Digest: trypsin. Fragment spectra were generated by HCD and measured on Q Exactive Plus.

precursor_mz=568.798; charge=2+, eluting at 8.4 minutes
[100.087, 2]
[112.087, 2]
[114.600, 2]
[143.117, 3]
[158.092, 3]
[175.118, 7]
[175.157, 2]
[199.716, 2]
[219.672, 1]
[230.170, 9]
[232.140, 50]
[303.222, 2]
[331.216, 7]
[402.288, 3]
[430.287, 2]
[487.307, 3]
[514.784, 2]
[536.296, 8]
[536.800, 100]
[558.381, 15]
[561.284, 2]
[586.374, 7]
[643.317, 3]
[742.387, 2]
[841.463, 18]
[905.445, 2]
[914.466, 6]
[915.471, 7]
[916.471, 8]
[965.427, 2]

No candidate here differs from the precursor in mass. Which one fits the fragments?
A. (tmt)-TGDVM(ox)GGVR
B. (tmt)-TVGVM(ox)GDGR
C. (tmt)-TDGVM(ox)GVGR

Answer: B, (tmt)-TVGVM(ox)GDGR. Matching the b and y ions to the spectrum gives 2 for A, 7 for B and 4 for C.

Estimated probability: 99%
Ions assigned:
R-NH3 immonium	112.087
y1-NH3	158.092
y1	175.118
intact tag	230.170
y2	232.140
a1	303.222
b1	331.216
a2	402.288
b2	430.287
b3	487.307
p-CH4SO++	536.800
a4	558.381
b4	586.374
y7-CH4SO	643.317
b7-CH4SO	841.463
b7	905.445